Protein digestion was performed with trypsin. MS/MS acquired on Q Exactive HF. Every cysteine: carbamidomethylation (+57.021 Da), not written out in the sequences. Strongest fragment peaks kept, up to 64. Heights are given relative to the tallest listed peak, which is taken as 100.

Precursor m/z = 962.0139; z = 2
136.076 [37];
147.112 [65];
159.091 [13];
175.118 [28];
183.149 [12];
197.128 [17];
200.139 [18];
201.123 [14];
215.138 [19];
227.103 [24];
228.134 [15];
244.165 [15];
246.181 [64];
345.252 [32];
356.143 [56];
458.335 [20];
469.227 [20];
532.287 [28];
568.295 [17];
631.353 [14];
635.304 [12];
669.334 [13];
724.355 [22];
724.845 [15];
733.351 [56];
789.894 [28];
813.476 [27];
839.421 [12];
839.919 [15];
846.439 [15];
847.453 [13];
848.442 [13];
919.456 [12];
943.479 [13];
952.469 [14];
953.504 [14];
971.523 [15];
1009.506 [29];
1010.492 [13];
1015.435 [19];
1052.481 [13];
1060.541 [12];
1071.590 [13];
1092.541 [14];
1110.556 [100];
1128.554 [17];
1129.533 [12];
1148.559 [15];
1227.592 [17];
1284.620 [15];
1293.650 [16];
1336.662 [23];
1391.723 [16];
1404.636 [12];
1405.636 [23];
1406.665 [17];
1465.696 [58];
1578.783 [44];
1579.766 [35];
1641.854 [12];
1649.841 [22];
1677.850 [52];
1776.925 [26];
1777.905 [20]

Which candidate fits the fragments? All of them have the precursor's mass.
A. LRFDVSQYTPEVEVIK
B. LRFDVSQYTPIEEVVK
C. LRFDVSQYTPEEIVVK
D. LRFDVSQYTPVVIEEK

Answer: C

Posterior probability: 99%
Assignments:
136.076 Imm-Y
147.112 y1
227.103 internal-PE
246.181 y2
345.252 y3
356.143 internal-PEE
458.335 y4
469.227 internal-PEEI
532.287 b4
568.295 internal-PEEIV
631.353 b5
724.355 b12-H2O^2
724.845 b12-NH3^2
733.351 b12^2
789.894 b13^2
813.476 y7
839.421 b14^2
839.919 b14^2 isotope
846.439 b7
953.504 precursor-NH3^2
1009.506 b8
1060.541 y9-NH3
1092.541 b9-H2O
1110.556 b9
1336.662 b11
1391.723 y12
1465.696 b12
1578.783 b13
1649.841 a14
1677.850 b14
1776.925 b15